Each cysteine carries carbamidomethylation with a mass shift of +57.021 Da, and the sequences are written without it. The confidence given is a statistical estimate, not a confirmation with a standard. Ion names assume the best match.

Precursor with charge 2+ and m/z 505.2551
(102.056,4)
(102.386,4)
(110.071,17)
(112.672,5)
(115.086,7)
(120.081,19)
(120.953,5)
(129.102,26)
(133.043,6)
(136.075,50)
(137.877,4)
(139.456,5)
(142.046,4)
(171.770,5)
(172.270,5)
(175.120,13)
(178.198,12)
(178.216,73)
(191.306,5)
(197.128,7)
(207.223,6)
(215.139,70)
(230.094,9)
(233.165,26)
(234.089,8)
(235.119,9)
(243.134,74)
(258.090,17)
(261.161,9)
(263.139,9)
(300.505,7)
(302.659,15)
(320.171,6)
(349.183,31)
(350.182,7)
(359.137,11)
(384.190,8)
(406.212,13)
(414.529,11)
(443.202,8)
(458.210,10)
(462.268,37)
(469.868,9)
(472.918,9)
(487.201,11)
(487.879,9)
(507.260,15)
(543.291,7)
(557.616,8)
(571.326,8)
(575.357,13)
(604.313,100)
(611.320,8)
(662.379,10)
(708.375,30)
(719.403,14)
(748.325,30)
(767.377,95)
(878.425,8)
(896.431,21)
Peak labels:
mz,ion
102.056,E immonium
129.102,y1-H2O
133.043,C(cam) immonium
136.075,Y immonium
215.139,a2
243.134,b2
302.659,y5++
359.137,internal-PTC
384.190,y6++
406.212,y3
458.210,internal-PTCV
507.260,y4
604.313,y5
767.377,y6
What it could be:
#1 LEYPTCVK: very high, 99%
Molecular formula: C45H72N10O14S
Precursor error: +0.6 ppm
Bonds covered: 4 of 7
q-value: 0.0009

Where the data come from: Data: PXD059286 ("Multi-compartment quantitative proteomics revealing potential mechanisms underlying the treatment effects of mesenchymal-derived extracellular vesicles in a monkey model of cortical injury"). Taxon: Macaca mulatta. Sample details: material: depleted plasma; health: cortical injury of primary motor cortex; time: 14 days after injury (before second infusion). Proteins were cut into peptides with trypsin. Data were collected with HCD fragmentation on Orbitrap Fusion Lumos.